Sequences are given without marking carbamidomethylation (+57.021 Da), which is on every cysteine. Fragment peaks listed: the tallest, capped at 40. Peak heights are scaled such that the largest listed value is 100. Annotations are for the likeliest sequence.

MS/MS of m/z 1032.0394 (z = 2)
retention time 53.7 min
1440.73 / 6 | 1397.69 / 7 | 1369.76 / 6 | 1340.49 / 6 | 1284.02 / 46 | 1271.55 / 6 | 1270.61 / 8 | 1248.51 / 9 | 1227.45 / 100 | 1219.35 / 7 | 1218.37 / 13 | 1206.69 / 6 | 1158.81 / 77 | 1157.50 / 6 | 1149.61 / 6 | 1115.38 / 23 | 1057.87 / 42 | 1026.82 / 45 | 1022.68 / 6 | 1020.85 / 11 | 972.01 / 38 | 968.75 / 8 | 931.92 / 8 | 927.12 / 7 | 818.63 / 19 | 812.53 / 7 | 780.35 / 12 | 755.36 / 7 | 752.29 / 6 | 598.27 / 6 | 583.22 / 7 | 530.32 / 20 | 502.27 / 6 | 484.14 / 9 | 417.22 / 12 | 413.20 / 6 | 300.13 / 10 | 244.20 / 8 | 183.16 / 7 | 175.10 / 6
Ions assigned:
a2: 183.16
y2: 244.20
y18²⁺: 927.12
y11: 1157.50
y12: 1270.61
y12 M+1: 1271.55
y13: 1369.76
y14: 1440.73
Candidate: PLPSDIAVIM(+15.99)YTSGSTGLPK
Confidence: 0.70

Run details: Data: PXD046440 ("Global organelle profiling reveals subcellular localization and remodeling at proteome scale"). The study covers Homo sapiens and Human coronavirus OC43. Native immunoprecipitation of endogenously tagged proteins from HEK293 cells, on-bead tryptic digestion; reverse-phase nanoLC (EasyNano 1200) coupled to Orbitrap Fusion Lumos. Sample details: strain: HEK293; material: cells. Protein digestion was performed with trypsin. MS2 spectra: HCD, acquired on Orbitrap Fusion Lumos. Fragment tolerance: 0.5 m/z.